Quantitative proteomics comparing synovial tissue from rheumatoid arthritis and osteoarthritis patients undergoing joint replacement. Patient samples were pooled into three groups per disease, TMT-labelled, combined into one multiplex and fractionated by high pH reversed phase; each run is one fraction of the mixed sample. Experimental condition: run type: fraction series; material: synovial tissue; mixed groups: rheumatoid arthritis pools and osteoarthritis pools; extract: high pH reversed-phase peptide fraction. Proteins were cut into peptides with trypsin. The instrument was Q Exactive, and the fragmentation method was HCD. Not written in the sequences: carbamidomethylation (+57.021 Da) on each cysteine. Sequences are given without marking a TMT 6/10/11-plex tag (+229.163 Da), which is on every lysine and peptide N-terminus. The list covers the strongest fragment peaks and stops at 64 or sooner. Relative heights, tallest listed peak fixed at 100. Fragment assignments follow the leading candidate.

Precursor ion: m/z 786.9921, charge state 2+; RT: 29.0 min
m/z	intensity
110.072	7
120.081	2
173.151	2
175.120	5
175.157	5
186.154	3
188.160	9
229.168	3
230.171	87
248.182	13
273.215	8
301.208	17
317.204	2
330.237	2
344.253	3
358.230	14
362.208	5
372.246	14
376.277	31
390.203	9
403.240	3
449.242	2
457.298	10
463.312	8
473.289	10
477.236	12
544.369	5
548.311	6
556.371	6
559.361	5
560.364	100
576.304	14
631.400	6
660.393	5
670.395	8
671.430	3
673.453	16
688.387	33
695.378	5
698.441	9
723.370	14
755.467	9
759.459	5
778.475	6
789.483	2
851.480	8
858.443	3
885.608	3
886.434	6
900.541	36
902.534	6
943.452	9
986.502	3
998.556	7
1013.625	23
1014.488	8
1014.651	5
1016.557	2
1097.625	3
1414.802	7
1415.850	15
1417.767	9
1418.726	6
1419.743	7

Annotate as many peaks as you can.
376.277 y1 +K | 463.312 y2 +S | 560.364 y3 +P | 673.453 y4 +L | 885.608 y6 +VL | 301.208 b1 +A | 372.246 b2 +A | 473.289 b3 +T | 688.387 b5 +SQ | 900.541 b7 +VL | 1013.625 b8 +L | 273.215 a1 | 344.253 a2 | 660.393 a5 | 778.475 p-NH3^2 | 230.171 tag ion

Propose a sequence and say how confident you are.
AATSQVLLPSK
Estimated probability: 0.99

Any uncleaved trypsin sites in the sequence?
Missed sites: 0.

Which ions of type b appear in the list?
b1, b2, b3, b5, b7 and b8.

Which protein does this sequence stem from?
Immunoglobulin heavy constant mu (IGHM, P01871), residues 66 to 76; the same sequence is also encoded elsewhere (other genes: 1).

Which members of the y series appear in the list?
y1, y2, y3, y4 and y6.